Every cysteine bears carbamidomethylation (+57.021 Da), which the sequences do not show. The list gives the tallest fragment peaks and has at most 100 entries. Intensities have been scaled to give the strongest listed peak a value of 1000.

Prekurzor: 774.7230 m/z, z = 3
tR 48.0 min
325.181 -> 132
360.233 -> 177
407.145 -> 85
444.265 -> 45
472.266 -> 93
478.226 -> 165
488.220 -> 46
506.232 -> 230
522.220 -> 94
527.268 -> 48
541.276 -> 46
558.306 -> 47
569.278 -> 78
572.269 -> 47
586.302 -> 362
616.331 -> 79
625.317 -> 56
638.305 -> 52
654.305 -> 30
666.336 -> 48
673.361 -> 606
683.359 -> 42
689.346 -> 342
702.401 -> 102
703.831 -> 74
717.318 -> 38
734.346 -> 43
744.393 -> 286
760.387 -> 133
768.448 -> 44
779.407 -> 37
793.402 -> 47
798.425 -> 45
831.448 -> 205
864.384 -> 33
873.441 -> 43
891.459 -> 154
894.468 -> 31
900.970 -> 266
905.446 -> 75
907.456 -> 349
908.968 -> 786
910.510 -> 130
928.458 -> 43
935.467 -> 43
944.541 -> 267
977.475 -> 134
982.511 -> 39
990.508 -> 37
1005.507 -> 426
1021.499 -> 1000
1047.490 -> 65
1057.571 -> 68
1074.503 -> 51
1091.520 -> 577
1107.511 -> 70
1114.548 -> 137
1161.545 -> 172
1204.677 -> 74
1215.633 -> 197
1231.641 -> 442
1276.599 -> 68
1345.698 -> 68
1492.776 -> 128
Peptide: GEVGYPGGIFNP[Oxidation]LNFAPTQEAK
Chance of being right: 30%
Alternative assignments: GEVGYPGGIFNPLNFAP[Oxidation]TQEAK [5%]
Localization is not certain.
Fragment ions under the best match:
- y6, 673.361
- y7 +A, 744.393
- y8 +F, 891.459
- y9 +N, 1005.507
- y11 +P[Oxidation]L, 1231.641
- y11 2+, 616.331
- y12 +N, 1345.698
- y13 +F, 1492.776
- y17 2+, 908.968
- y18 2+ +Y, 990.508
- b5, 506.232
- b8 +PGG, 717.318
- b10 +IF, 977.475
- b11 +N, 1091.520
- y8-H2O, 873.441
- b5-H2O, 488.220
- b11-NH3, 1074.503
- int(PGGIFN), 586.302

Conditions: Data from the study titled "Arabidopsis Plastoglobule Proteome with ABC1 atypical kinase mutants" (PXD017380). The sample comes from Arabidopsis thaliana. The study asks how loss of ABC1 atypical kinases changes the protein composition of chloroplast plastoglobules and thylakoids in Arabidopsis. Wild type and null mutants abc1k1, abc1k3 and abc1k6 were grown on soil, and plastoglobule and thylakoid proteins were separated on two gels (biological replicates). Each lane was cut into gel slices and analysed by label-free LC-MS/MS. Conditions of this sample: strain: Col-0; time: 2.5 weeks growth; medium: soil, 16 hour photoperiod. The sample was digested using trypsin. Note that the instrument was Q Exactive.